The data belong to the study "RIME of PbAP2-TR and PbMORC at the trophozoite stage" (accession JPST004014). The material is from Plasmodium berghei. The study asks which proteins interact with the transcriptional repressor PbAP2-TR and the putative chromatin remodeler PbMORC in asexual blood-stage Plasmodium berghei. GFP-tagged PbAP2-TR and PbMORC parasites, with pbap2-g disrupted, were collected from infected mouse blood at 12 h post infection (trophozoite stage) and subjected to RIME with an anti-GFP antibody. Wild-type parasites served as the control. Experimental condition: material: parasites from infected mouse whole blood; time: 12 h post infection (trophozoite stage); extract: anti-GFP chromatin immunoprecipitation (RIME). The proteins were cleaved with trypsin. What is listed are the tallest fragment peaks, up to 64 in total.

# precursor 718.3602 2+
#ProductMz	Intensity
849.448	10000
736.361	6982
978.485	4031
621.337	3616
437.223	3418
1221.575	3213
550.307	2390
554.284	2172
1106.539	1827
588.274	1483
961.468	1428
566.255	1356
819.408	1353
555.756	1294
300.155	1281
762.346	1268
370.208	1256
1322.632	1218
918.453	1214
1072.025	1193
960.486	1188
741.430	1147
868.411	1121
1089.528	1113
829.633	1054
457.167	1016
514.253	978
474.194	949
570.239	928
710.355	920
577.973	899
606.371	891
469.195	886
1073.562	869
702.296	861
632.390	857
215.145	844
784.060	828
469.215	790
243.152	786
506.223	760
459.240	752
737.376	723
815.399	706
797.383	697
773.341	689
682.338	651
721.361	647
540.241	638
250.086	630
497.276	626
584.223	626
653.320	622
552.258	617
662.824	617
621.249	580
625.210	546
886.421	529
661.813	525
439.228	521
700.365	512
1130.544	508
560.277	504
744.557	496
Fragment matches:
y7	849.448
y6	736.361
y8	978.485
y5	621.337
y10	1221.575
y4	550.307
y9	1106.539
y8-NH3	961.468
LDA internal	300.155
y11	1322.632
y8-H2O	960.486
b8-H2O	868.411
y9-NH3	1089.528
b5-NH3	570.239
b7-H2O	797.383
b6-H2O	682.338
b8	886.421
y11^2	661.813
b6	700.365
Putative peptide: ITDQELDAIFDR
Confidence: 0.99
Also possible: none
Molecular formula: C62H98N16O23; Share of listed intensity explained: 51%; Organism: Plasmodium berghei; Stretches of unproven order: I9-R12